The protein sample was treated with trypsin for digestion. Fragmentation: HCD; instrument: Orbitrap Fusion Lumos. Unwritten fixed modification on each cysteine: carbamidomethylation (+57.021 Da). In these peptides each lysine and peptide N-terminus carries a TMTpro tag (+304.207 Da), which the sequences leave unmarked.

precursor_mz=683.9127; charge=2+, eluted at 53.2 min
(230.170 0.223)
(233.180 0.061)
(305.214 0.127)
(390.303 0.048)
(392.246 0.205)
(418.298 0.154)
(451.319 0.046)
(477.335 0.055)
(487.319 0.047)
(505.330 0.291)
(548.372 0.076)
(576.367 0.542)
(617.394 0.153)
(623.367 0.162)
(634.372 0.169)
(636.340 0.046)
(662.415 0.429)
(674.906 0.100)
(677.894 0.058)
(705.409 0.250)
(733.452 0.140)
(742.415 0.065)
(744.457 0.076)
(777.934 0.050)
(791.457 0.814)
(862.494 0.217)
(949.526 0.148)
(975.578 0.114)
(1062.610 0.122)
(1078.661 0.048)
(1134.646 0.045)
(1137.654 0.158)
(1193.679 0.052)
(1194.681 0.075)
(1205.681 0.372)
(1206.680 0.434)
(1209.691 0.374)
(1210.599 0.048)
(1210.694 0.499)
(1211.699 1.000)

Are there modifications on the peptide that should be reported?
No modification to report.

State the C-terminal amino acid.
Lysine (K).

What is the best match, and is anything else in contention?
LSEAPGGK, probability 90%

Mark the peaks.
y1 = 451.319 | y4 = 662.415 | y5 = 733.452 | y6 = 862.494 | y7 = 949.526 | b1 = 418.298 | b2 = 505.330 | b3 = 634.372 | b4 = 705.409 | b2-H2O = 487.319 | a1 = 390.303 | a2 = 477.335 | parent-H2O^2 = 674.906 | cleaved tag = 305.214

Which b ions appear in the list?
b1, b2, b3 and b4.

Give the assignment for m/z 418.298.
The peak at m/z 418.298 is assigned to b1, which represents the first residue (L), charge 1+.

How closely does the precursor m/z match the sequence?
m/z calculated: 683.9129. Resulting error: -0.3 ppm.

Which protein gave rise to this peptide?
Genetic suppressor element 1 (GSE1, Q14687), residues 976 to 983.